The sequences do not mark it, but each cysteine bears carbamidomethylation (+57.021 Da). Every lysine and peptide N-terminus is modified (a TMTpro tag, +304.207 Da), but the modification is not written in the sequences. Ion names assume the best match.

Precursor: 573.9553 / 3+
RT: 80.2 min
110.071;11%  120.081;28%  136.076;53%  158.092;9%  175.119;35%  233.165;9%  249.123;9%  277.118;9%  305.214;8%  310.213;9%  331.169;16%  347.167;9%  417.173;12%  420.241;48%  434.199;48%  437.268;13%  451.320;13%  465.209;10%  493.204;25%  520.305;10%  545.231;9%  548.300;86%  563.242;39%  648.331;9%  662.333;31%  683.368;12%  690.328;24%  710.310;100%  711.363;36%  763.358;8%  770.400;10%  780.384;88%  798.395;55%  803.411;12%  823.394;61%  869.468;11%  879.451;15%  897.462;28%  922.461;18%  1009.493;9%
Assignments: F immonium = 120.081; Y immonium = 136.076; y1-NH3 = 158.092; y1 = 175.119; FE-CO internal = 249.123; FE internal = 277.118; whole tag = 305.214; y3 = 347.167; y4-NH3 = 417.173; b1 = 420.241; y4 = 434.199; a2 = 520.305; y5-H2O = 545.231; b2 = 548.300; y5 = 563.242; a3 = 683.368; y6 = 710.310; b3 = 711.363; a4 = 770.400; b4-H2O = 780.384; b4 = 798.395; y7 = 823.394; a5 = 869.468; b5-H2O = 879.451; b5 = 897.462; y8 = 922.461; y9 = 1009.493
Top candidate: DQYSVIFESGDR - high, 99%
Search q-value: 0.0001
Precursor neutral mass: 1718.844 Da
Stretches of unproven order: G10-D11

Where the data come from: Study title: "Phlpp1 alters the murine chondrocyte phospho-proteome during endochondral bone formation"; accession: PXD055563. The sample analysed here came from Mus musculus. The sample: material: chondrocytes; extract: total protein (unenriched); fraction: 07. Digestion enzyme: trypsin. The measurements were made on Orbitrap Fusion Lumos.